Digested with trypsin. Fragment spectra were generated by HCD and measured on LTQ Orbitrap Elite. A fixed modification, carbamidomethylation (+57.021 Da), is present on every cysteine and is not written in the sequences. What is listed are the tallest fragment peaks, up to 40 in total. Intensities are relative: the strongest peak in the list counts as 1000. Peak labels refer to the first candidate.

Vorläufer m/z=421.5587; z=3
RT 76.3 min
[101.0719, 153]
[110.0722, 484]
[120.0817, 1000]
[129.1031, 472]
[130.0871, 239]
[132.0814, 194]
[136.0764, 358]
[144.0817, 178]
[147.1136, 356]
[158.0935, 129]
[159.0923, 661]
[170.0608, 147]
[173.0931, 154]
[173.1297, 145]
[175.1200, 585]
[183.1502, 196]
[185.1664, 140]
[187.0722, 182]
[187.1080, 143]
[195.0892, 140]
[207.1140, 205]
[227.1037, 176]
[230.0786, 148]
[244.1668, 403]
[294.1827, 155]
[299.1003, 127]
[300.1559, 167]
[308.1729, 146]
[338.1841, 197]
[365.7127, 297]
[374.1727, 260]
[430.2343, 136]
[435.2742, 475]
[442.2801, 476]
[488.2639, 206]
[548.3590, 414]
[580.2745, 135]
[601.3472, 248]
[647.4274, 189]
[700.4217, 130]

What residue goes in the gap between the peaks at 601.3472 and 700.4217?
They sit 99.0745 apart, and that matches valine (V) (residue mass 99.0684).

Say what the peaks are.
y(1) +K at 147.11; y(2) +F at 294.18; y(4) +GH at 488.26; y(5) +L at 601.35; y(6) +V at 700.42; y(1)-H2O at 129.10; y(1)-NH3 at 130.09; a(2) at 187.11; internal-LGH at 308.17; imm H at 110.07; imm F at 120.08

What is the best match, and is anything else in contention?
VDNSFVLGHFK (99%)

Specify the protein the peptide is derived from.
Uncharacterized protein (CAALFM_CR00110WA, A0A1D8PRN0), residues 361 to 371.

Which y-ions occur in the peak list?
y1, y2, y4, y5 and y6.